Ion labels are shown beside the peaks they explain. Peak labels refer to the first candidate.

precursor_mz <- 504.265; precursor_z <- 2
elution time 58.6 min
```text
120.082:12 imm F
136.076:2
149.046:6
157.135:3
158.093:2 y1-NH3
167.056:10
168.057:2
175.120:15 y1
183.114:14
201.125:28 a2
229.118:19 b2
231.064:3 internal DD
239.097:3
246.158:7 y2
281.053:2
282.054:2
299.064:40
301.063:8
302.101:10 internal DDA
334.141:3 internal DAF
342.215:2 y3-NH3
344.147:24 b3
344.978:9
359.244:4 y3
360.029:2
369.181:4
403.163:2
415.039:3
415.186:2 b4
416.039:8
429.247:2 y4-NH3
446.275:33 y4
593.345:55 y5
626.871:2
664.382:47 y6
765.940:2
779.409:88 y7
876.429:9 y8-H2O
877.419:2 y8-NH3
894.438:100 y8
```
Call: IDDAFSLAR 0.99
Mods: none | Elemental formula: C44H70N12O15 | Monoisotopic mass: 1006.5084 Da | Share of listed intensity explained: 79% | Organism: Homo sapiens | Neutral mass: 1006.515 Da | Stretches of unproven order: none

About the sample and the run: The material is from Homo sapiens. Fragmentation technique: HCD.